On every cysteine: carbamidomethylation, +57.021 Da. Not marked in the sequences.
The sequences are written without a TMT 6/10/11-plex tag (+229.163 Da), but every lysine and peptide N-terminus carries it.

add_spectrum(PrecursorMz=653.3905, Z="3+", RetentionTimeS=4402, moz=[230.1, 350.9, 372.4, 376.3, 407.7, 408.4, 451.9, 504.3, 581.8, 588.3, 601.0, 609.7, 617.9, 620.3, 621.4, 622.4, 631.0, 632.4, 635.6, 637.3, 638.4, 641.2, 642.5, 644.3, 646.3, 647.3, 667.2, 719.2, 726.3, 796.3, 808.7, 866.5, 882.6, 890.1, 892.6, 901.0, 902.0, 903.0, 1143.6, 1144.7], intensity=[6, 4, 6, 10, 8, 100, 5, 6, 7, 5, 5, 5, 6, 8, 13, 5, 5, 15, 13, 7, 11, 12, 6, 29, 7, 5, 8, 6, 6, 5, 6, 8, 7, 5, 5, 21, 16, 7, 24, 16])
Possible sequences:
1. LKN[+0.9840]SLFEYQK, probability 98%
PTMs: deamidation on N3
Formula: C83[13C]12H151N16[15N]3O24
Theoretical neutral mass: 1957.1493 Da
Intensity explained: 44%
Cleavages seen: 8 of 9
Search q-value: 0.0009
Protein: Fibrinogen alpha chain (FGA, P02671)
Organism: Homo sapiens
Observed mass: 1957.150 Da
Order not fixed by the main ion series: L5-F6
Peak identities: 350.9 = b_2++ | 376.3 = y_1 | 408.4 = b_3++ | 451.9 = b_4++ | 504.3 = y_2 | 581.8 = b_6++ | 637.3 = b_7-H2O++ | 646.3 = b_7++ | 796.3 = y_4 | 808.7 = y_9++ | 1143.6 = y_7 | 1144.7 = y_7 M+1

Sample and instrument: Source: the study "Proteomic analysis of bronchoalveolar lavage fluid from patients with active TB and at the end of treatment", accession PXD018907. The biological material was derived from Homo sapiens. BALF supernatant filtered, concentrated, albumin/IgG depleted, acetone precipitated, FASP trypsin digestion, TMT 10-plex labelling, pooled, C18 StageTip high-pH fractionation (10 fractions); nanoLC C18, Orbitrap Fusion Lumos, positive DDA SPS-MS3. Experimental condition: material: bronchoalveolar lavage fluid supernatant; mixed groups: active TB pretreatment and end of treatment in one TMT set; extract: albumin and IgG depleted, C18 StageTip fractionated peptides; fraction: fraction 8. Proteolysis was carried out with trypsin. The instrument was Orbitrap Fusion Lumos, and the fragmentation method was CID. Low-resolution MS/MS; allow 0.5 m/z on fragment masses.